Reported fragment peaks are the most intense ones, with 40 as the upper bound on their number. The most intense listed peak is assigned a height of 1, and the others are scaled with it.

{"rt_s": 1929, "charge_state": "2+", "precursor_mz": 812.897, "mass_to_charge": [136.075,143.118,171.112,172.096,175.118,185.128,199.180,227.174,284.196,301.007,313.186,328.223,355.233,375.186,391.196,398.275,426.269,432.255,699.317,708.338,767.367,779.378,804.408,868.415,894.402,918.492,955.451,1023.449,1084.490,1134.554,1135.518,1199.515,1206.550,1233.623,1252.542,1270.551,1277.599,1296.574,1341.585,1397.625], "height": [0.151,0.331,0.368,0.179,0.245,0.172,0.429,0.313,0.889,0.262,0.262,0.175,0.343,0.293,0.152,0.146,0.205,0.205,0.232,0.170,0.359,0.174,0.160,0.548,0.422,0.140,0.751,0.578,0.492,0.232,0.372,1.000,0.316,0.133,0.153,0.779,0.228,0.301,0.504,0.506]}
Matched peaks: y(1) at 175.12; y(3) at 432.26; y(6) at 767.37; y(7) at 868.42; y(8) at 955.45; y(9) at 1084.49; y(10) at 1199.52; y(11) at 1270.55; y(12) at 1341.59; b(2) at 171.11; b(3) at 284.20; b(4) at 355.23; b(5) at 426.27; y(10)-CH4SO at 1135.52; y(11)-CH4SO at 1206.55; y(11)-H2O at 1252.54; y(12)-CH4SO at 1277.60; a(2) at 143.12; a(5) at 398.28; int. LA at 185.13; int. IL-CO at 199.18; int. IL at 227.17
Assignment: GILAADESTSTM[Oxidation]GK[Lactyl]R
ID confidence: 0.90
Modified residues: oxidation on M12 and lactylation on K14 | Molecular formula: C65H113N19O27S | Calculated monoisotopic mass: 1623.7774 Da | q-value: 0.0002 | Order not shown by the fragments: G1-I2, S10-M12, G13-K14

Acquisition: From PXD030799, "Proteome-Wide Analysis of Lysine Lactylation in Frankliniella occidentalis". organism=Frankliniella sp. BIOUG14947-G11. Survey of lysine lactylation across the proteome of the western flower thrips, a vector of plant viruses. Whole thrips proteins were digested and lactylated peptides were enriched with an anti-lactyllysine antibody; there are no experimental groups. Sample details: material: whole insect; extract: anti-lactyllysine immunoaffinity enrichment. The peptides result from digestion with trypsin. Setup: Q Exactive HF, HCD.